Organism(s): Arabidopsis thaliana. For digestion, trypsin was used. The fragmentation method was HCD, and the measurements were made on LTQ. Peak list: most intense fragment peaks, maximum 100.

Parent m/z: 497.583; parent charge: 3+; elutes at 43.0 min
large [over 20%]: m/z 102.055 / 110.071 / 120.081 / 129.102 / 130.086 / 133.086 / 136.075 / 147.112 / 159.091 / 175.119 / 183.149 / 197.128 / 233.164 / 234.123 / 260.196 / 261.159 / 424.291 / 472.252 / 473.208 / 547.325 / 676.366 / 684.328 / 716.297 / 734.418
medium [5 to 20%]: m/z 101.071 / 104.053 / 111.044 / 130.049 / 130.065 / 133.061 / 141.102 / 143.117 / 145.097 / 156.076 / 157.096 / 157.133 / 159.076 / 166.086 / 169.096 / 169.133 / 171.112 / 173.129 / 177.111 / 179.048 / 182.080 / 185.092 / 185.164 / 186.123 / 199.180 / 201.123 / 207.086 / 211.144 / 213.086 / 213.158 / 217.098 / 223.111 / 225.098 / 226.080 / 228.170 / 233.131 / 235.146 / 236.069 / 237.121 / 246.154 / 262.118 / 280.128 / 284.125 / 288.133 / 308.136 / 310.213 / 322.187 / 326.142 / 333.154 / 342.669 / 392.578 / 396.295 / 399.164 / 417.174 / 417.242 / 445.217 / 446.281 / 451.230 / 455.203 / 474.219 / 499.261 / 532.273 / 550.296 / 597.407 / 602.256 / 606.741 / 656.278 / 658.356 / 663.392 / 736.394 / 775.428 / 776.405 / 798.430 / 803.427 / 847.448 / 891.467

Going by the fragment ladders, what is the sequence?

The neutral mass is 1489.727 Da for the 3+ precursor at m/z 497.583.

In the y series, reading runs from the C-terminus and begins at water plus a proton (19.018):
y1 147.112: +128.094 = K
y2 260.196: +113.084 = L/I
y3 446.281: +186.085 = W
y4 547.325: +101.044 = T
y5 676.366: +129.041 = E
y6 775.428: +99.062 = V
From the end of the y ladder to the whole peptide (MH+): 715.31 = a gap that this step does not resolve

b series (read from the N-terminus; start 1.007, a proton):
b2 225.098: +224.091 = tentatively H + S, order unknown
b3 326.142: +101.044 = T
b4 473.208: +147.066 = F
b5 602.256: +129.048 = E
b6 716.297: +114.041 = N

Reading, N- to C-terminus: (224.091 Da)TFENVETWLK (unresolved stretches are given as masses). Mass does not tell L from I, so L stands for either.

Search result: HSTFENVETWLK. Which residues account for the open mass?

224.091 = HS (calculated 224.091)
Calculated mass 1489.720 Da; observed 1489.727 Da.

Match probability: 0.99
Fragment matches: 102.055 Imm-E | 110.071 Imm-H | 120.081 Imm-F | 129.102 y_1-18 | 130.086 y_1-17 | 147.112 y_1 | 159.091 Imm-W | 207.086 b_2-18 | 225.098 b_2 | 260.196 y_2 | 308.136 b_3-18 | 326.142 b_3 | 399.164 int ETW-18 | 417.174 int ETW | 445.217 a_4 | 446.281 y_3 | 455.203 b_4-18 | 473.208 b_4 | 547.325 y_4 | 602.256 b_5 | 658.356 y_5-18 | 676.366 y_5 | 716.297 b_6 | 775.428 y_6